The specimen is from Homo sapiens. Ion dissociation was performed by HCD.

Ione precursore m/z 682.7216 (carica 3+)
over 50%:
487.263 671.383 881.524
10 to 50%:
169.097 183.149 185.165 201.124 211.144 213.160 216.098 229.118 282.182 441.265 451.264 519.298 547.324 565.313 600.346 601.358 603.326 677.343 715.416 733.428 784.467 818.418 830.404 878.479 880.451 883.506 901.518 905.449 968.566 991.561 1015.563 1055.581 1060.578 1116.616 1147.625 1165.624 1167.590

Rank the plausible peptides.
APLPPAPAYLSSPLALPSQR (prob. 90%)

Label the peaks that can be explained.
| m/z | ion |
|---|---|
| 487.263 | y4+ |
| 600.346 | y5+ |
| 671.383 | y6+ |
| 784.467 | y7+ |
| 881.524 | y8+ |
| 441.265 | y8++ |
| 1055.581 | y10+ |
| 169.097 | b2+ |
| 282.182 | b3+ |
| 547.324 | b6+ |
| 715.416 | b8+ |
| 878.479 | b9+ |
| 991.561 | b10+ |
| 1165.624 | b12+ |
| 1060.578 | b11-H2O+ |
| 1147.625 | b12-H2O+ |
| 183.149 | PL-CO internal |
| 201.124 | LS internal |
| 211.144 | PL internal |
| 216.098 | SQ internal |

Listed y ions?
y4, y5, y6, y7, y8 and y10.

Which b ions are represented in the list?
b2, b3, b6, b8, b9, b10 and b12.